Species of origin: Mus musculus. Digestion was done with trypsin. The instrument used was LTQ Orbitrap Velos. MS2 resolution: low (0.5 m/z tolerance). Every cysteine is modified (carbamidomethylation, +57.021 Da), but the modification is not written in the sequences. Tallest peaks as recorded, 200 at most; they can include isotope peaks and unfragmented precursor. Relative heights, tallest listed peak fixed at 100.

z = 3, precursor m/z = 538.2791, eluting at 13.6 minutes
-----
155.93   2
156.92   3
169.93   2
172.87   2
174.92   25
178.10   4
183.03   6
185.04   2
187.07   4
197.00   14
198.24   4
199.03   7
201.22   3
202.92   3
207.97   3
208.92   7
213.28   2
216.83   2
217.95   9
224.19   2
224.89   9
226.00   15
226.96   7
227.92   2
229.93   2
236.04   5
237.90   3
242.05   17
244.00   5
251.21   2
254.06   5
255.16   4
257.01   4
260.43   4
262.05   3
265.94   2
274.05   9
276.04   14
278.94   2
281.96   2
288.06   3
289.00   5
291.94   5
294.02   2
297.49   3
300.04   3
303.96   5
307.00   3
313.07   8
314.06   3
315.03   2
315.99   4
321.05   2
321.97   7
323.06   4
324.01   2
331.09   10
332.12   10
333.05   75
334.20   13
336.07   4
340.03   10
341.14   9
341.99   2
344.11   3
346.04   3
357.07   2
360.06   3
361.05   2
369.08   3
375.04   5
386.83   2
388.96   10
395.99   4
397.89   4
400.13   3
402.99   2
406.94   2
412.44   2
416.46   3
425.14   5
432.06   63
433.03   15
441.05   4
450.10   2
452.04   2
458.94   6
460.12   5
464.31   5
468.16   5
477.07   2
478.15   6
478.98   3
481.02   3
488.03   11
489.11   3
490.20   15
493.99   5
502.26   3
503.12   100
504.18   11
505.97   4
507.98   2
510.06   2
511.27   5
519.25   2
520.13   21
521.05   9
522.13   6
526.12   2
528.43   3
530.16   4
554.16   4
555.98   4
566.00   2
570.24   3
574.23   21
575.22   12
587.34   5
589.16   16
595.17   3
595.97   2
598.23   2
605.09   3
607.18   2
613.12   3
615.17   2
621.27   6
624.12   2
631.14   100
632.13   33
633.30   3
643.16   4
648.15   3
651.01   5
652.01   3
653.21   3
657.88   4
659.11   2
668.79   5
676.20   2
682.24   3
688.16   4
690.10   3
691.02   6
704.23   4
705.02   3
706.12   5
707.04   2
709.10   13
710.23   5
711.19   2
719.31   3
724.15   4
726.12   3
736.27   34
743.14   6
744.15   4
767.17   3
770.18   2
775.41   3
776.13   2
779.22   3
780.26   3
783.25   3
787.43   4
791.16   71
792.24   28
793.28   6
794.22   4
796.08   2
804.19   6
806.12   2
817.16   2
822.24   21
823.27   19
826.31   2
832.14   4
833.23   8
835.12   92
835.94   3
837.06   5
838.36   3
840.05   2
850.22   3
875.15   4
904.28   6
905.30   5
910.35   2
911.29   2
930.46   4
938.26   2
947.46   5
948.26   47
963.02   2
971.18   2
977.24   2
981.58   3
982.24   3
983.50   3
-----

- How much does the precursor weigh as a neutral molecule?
  1611.815 Da [(m/z − 1.00728) × 3].

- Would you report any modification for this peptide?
  No, none to report.

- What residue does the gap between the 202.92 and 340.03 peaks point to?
  The interval measures 137.11 and matches histidine (H), residue mass 137.06.

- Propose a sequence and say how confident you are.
  - DSHKQLLCGAAVGTR (confident, 99%)

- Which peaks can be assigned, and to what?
  y1 174.92 | y2 276.04 | y3 333.05 | y4 432.06 | y5 503.12 | y6 574.23 | y7 631.14 | y8 791.16 | y9 904.28 | b2 202.92 | b3 340.03 | b6 709.10 | b7 822.24 | b9(2+) 520.13 | y4+i 433.03 | y5+i 504.18 | y7+i 632.13 | b6+i 710.23 | y8+i 792.24

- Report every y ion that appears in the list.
  y1, y2, y3, y4, y5, y6, y7, y8 and y9.

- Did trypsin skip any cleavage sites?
  The enzyme failed to cut after K4, giving a count of 1.

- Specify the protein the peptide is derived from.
  Inosine-5'-monophosphate dehydrogenase 1 (Impdh1, P50096), residues 239 to 253.